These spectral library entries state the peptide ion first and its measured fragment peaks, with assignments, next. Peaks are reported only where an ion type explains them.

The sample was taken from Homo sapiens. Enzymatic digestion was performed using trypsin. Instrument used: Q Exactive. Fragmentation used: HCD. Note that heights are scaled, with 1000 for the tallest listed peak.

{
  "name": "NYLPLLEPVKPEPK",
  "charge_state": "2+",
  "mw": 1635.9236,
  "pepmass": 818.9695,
  "ms2": [[129.102,333,"y1-H2O+"],[130.086,42,"y1-NH3+"],[136.076,607,"immonium Y"],[147.113,113,"y1+"],[226.155,102,"y2-H2O+"],[244.165,359,"y2+"],[250.118,1000,"a2+"],[261.087,115,"b2-NH3+"],[278.113,393,"b2+"],[324.228,146,"int LPL"],[325.223,153,"int PVK"],[355.198,22,"y3-H2O+"],[373.187,207,"b3-H2O+"],[374.169,160,"b3-NH3+"],[391.197,504,"b3+"],[452.252,25,"y4-H2O+"],[453.271,165,"int PLLE"],[470.260,234,"y4+"],[551.318,72,"int PVKPE"],[598.351,36,"y5+"],[623.873,24,"y11++"],[794.475,271,"y7+"],[923.518,33,"y8+"],[1246.739,35,"y11+"]]
}
Confidence in the match: 95%

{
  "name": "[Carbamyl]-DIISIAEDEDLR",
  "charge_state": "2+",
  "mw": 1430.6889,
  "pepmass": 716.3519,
  "ms2": [[157.134,19,"int IA-CO"],[159.041,16,"b1+"],[173.128,102,"int IS-CO"],[175.119,294,"y1+"],[183.113,94,"int IS-H2O"],[185.128,37,"int IA"],[199.180,92,"int II-CO"],[201.123,238,"int IS"],[227.176,33,"int II"],[229.118,108,"int DL"],[244.129,222,"a2+"],[272.124,1000,"b2+"],[288.203,702,"y2+"],[296.196,313,"int IIS-H2O"],[314.206,28,"int IIS"],[357.214,42,"a3+"],[385.208,207,"b3+"],[403.226,47,"y3+"],[454.230,478,"b4-H2O+"],[472.241,42,"b4+"],[532.275,87,"y4+"],[567.311,43,"b5-H2O+"],[647.298,126,"y5+"],[776.342,130,"y6+"],[847.374,266,"y7+"],[960.462,112,"y8+"],[1047.496,172,"y9+"]]
}
Confidence in the match: 90%